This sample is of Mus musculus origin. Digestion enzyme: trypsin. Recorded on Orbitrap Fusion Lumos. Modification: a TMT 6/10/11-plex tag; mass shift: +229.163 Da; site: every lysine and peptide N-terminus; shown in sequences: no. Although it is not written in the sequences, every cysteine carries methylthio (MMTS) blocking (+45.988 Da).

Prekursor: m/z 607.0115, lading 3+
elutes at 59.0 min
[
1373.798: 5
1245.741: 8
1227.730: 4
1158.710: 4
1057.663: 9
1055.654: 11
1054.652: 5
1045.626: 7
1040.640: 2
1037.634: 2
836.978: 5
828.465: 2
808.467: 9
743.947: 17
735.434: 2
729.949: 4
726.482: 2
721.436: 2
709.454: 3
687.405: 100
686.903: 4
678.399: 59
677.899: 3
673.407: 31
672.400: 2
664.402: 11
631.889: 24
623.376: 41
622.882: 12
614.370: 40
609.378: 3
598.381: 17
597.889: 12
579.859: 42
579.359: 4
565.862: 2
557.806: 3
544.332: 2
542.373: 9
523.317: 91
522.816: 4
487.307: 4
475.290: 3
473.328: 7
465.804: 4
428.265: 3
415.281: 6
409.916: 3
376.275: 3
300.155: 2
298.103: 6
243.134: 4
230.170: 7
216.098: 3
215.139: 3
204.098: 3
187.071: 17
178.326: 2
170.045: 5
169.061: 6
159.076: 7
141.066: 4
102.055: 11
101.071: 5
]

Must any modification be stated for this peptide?
No, there is none to report.

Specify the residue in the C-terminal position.
Glutamate (E).

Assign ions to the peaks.
415.281 [b3^2+], 465.804 [b4^2+], 1045.626 [b5], 523.317 [b5^2+], 1158.710 [b6], 579.859 [b6^2+], 1245.741 [b7], 623.376 [b7^2+], 1373.798 [b8], 687.405 [b8^2+], 743.947 [b9^2+], 187.071 [y2-H2O], 1227.730 [b7-H2O], 614.370 [b7-H2O^2+], 678.399 [b8-H2O^2+], 735.434 [b9-NH3^2+], 215.139 [int(LE-CO)], 216.098 [int(SQ)], 243.134 [int(LE)], 101.071 [imm Q], 102.055 [imm E], 230.170 [whole tag]

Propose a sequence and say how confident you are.
KLETDISQIQGE
Est. probability: 99%

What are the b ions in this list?
b3, b4, b5, b6, b7, b8 and b9.

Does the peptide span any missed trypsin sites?
Yes; the enzyme missed 1, after K1.

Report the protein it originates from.
Myosin-2 (Myh2, G3UW82), residues 1736 to 1747 (shared; other genes: 2).

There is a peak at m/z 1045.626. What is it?
Peak at m/z 1045.626, assigned b5: the first 5 residues (KLETD), charge 1+.